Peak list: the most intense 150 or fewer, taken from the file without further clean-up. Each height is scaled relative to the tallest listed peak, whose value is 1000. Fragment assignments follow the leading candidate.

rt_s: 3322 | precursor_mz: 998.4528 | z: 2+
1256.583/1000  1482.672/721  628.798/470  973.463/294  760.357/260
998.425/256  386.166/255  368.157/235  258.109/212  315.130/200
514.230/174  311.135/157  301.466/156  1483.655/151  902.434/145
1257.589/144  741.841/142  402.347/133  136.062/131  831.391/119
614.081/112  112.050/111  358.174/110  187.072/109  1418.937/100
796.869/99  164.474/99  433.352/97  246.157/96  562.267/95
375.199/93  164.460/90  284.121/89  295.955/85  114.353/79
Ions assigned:
246.157 y(2)
375.199 y(3)
760.357 y(8)
831.391 y(9)
902.434 y(10)
973.463 y(11)
1256.583 y(14)
628.798 y(14)²⁺
1482.672 y(16)
741.841 y(16)²⁺
386.166 b(5)
514.230 b(6)
358.174 y(3)-NH3
796.869 y(17)-H2O²⁺
368.157 b(5)-H2O
187.072 int(GE)
258.109 int(EQ)
284.121 int(EPG)
315.130 int(GEQ)
1257.589 y(14) isotope
Top candidate: GAAGEQPEPGEAAAGGAAEEAR
Assignment confidence: probable, 90%
Other contenders: nothing close
Calculated monoisotopic mass: 1994.8930 Da | Mass error: -1.0 ppm | Bond coverage: 9 of 21 | Precursor neutral mass: 1994.891 Da | Order taken from the database: G1-E5, P7-E8, P9-E11, G15-E19, A21-R22

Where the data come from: Sample species: Sus scrofa domesticus. Protease: trypsin. Mass spectrometer: Q Exactive HF. Fragmentation method: HCD.